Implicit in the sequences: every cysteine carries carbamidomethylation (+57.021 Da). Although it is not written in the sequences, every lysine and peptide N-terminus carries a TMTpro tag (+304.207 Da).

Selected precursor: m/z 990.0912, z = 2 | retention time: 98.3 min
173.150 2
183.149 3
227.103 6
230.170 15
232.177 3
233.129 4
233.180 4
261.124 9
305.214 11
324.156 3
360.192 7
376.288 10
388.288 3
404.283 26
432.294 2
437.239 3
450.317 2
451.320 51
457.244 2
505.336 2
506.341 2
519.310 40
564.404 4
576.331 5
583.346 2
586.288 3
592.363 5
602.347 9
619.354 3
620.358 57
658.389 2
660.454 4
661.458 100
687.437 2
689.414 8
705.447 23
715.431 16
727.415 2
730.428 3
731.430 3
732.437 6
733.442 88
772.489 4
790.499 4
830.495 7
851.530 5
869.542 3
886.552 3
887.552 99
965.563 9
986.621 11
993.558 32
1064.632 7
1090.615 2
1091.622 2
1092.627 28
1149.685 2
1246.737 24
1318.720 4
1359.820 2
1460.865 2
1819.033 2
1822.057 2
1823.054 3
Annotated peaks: y1 (451.320) | y2 (564.404) | y3 (661.458) | y4 (790.499) | y5 (887.552) | y6 (986.621) | y7 (1149.685) | y8 (1246.737) | y9 (1359.820) | y10 (1460.865) | b1 (404.283) | b2 (519.310) | b3 (620.358) | b4 (733.442) | b5 (830.495) | b6 (993.558) | b7 (1092.627) | b9 (1318.720) | y4-H2O (772.489) | y5-H2O (869.542) | b3-H2O (602.347) | b4-H2O (715.431) | a1 (376.288) | a3 (592.363) | a4 (705.447) | a6 (965.563) | a7 (1064.632) | internal PE (227.103) | internal PY-CO (233.129) | internal PY (261.124) | internal PEP (324.156) | internal PYV (360.192) | internal PEPI (437.239) | internal PYVP (457.244) | internal PYVPE (586.288) | cleaved tag (305.214)
Leading candidate: VDTLPYVPEPIK
Probability correct: 99%
PTMs: only the fixed ones
Formula: C81[13C]14H153N15[15N]4O25
Monoisotopic mass: 1978.1636 Da
Mass error: +2.1 ppm
Matched intensity: 88%
Bonds covered: 11 of 11
Protein: Protein ELYS (AHCTF1, Q8WYP5)
Protein positions: 1654-1665
Protein's organism: Homo sapiens
Observed mass: 1978.168 Da
Order taken from the database: none

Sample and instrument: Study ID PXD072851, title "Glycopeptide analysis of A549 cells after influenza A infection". The sample was digested using trypsin. Peptide fragmentation: HCD.